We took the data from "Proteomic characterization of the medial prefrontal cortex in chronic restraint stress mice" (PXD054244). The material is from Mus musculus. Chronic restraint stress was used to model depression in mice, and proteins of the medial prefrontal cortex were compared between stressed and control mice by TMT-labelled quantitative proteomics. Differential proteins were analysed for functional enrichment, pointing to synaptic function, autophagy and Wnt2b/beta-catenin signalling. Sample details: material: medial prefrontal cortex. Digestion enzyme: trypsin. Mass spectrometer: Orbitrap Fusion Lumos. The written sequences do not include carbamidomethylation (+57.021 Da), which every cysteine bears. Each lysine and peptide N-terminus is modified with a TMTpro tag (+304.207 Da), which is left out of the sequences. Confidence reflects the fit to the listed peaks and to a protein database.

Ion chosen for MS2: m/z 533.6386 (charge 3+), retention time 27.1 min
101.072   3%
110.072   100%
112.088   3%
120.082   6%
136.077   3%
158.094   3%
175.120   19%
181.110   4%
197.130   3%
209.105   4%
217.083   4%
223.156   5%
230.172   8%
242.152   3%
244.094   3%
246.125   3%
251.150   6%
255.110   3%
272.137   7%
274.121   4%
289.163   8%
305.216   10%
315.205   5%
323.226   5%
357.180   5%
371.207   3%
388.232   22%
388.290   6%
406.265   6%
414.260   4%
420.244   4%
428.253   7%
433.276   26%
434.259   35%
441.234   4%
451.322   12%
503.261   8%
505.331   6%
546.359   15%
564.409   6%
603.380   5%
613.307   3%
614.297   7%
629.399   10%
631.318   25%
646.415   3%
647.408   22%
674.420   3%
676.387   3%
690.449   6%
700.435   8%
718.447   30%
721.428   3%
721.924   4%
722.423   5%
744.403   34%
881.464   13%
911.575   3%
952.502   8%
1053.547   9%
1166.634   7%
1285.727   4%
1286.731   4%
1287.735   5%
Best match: QLTAHLQDVNR
Certainty: very strong
Mods: only the fixed ones | Molecular formula: C62[13C]7H116N20[15N]2O21 | Calculated monoisotopic mass: 1597.8861 Da | Error: +4.9 ppm | Explained intensity: 73% | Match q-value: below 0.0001 | Organism: Mus musculus | Order not shown by the fragments: none
Assignments: Imm-Q (101.072), Imm-H (110.072), Imm-R-NH3 (112.088), y1-NH3 (158.094), y1 (175.120), AH-CO internal (181.110), AH internal (209.105), HL-CO internal (223.156), LQ internal (242.152), QD internal (244.094), HL internal (251.150), y2-NH3 (272.137), y2 (289.163), whole tag (305.216), LQD internal (357.180), y3-NH3 (371.207), y3 (388.232), b5++ (428.253), b1 (433.276), y7++ (441.234), y4 (503.261), b2 (546.359), y5-H2O (613.307), y5-NH3 (614.297), b3-H2O (629.399), y5 (631.318), b3 (647.408), a4 (690.449), b4-H2O (700.435), b4 (718.447), y6 (744.403), y7 (881.464), y8 (952.502), y9 (1053.547), y10 (1166.634)